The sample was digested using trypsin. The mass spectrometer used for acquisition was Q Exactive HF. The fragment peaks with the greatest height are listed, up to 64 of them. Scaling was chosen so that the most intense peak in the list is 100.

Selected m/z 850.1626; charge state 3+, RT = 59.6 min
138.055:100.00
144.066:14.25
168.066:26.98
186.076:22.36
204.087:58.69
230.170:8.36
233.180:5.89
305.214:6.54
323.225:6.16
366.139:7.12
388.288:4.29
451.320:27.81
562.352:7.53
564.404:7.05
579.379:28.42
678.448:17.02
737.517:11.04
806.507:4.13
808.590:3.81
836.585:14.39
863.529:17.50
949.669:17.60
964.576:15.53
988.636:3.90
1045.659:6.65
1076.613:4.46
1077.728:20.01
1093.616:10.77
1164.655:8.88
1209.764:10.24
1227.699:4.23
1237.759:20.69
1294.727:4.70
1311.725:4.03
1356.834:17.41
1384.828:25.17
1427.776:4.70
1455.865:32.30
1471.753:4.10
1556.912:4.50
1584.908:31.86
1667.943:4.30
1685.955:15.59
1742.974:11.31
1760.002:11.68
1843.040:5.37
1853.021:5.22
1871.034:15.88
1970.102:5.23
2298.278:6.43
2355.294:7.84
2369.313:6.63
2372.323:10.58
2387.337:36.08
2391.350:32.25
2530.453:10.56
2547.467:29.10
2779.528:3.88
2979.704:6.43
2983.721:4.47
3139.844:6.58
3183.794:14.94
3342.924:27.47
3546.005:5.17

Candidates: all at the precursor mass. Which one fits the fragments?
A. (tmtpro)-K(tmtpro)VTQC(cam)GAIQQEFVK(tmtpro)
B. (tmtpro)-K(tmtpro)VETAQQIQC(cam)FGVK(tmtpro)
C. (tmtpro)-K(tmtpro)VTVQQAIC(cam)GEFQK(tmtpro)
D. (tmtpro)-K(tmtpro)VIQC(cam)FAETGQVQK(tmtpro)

Selected: D, (tmtpro)-K(tmtpro)VIQC(cam)FAETGQVQK(tmtpro). A count of matched b and y ions gives 3 for A, 3 for B, 5 for C and 22 for D.

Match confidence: high, 99%
Ion assignments: 305.214 cleaved tag, 451.320 y1, 562.352 y2-17, 579.379 y2, 678.448 y3, 737.517 b1, 806.507 y4, 808.590 a2, 836.585 b2, 863.529 y5, 949.669 b3, 964.576 y6, 1077.728 b4, 1093.616 y7, 1164.655 y8, 1209.764 a5, 1237.759 b5, 1311.725 y9, 1356.834 a6, 1384.828 b6, 1455.865 b7, 1471.753 y10, 1556.912 a8, 1584.908 b8, 1667.943 b9-18, 1685.955 b9, 1742.974 b10, 1843.040 a11, 1853.021 b11-18, 1871.034 b11, 1970.102 b12